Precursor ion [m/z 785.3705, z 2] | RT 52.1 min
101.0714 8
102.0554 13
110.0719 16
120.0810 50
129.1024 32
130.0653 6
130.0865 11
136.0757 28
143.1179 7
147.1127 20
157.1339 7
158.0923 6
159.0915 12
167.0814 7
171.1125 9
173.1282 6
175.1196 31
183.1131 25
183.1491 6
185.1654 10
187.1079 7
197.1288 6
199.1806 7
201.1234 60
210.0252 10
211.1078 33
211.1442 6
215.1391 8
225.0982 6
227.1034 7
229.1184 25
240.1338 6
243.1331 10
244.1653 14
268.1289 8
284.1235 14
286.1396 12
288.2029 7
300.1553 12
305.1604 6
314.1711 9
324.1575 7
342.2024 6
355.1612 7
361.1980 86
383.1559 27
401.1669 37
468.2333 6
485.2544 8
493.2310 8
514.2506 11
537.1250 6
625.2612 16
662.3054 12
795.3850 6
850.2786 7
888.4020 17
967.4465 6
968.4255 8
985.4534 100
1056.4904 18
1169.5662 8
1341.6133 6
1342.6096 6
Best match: (+42.01)-SVGDLAPPEWDWR (almost certain)
Molecular formula: C72H100N18O22 | Theoretical neutral mass: 1568.7260 Da | Error: +0.3 ppm | Explained intensity: 59% | From protein: Cathepsin F (CTSF, Q9UBX1) | Position in protein: 266-278 | Species: Homo sapiens | Residues the ladder does not order: S1-V2, P8-E9, W10-D11
Peak identities:
ion	m/z
y1	175.1196
y2	361.1980
y4	662.3054
y6	888.4020
y7	985.4534
y7++	493.2310
y8	1056.4904
y9	1169.5662
y11	1341.6133
b2	229.1184
b3	286.1396
b4	401.1669
b5	514.2506
y1-NH3	158.0923
y7-H2O	967.4465
y7-NH3	968.4255
b2-H2O	211.1078
b3-H2O	268.1289
b4-H2O	383.1559
a1	102.0554
a2	201.1234
int(PE)	227.1034
int(DLA)	300.1553
int(PPE)	324.1575
int(PPEWD)	625.2612
imm W	159.0915
y11 iso1	1342.6096

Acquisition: Species: Homo sapiens. Experimental condition: material: ejaculated spermatozoa. The sample was digested using trypsin. These are HCD spectra.